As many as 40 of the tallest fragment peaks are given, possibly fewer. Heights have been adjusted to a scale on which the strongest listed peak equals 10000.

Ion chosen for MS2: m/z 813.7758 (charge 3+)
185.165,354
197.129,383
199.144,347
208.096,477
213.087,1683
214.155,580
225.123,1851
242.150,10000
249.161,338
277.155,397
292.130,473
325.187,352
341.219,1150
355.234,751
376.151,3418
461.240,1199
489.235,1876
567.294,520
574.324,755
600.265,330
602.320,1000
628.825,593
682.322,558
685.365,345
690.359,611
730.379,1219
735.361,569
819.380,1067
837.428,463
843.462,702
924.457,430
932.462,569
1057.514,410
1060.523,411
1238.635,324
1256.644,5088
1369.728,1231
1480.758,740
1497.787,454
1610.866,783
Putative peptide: LQVPDYILQLPVQLHDFSWK
Confidence in the match: 99%
Other possibilities: -
PTMs: none; Elemental formula: C117H175N27O30; Calculated mass: 2438.2998 Da; Precursor error: +2.4 ppm; Share of listed intensity explained: 85%; Bond coverage: 11 of 19; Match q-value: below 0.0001; Order not shown by the fragments: L1-Q2, P4-I7, P11-V12, F17-K20
Assignments: 567.294 is y(4), 682.322 is y(5), 819.380 is y(6), 932.462 is y(7), 1060.523 is y(8), 1256.644 is y(10), 628.825 is y(10)^2+, 1369.728 is y(11), 685.365 is y(11)^2+, 1497.787 is y(12), 1610.866 is y(13), 242.150 is b(2), 341.219 is b(3), 1238.635 is y(10)-18, 1480.758 is y(12)-17, 225.123 is b(2)-17, 214.155 is a(2), 197.129 is internal VP, 213.087 is internal PD, 249.161 is internal YI-28, 277.155 is internal YI, 325.187 is internal QVP, 355.234 is internal ILQ, 376.151 is internal PDY, 489.235 is internal PDYI, 602.320 is internal PDYIL, 690.359 is internal PVQLHD, 730.379 is internal PDYILQ

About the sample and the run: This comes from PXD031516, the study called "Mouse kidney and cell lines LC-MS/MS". Organism(s): Mus musculus. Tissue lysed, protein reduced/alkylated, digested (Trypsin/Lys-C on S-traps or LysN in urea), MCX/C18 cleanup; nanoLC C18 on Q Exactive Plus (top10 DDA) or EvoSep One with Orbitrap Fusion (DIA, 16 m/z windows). The sample: genotype: wild type. Digestion protease: trypsin. How were the ions fragmented? By HCD.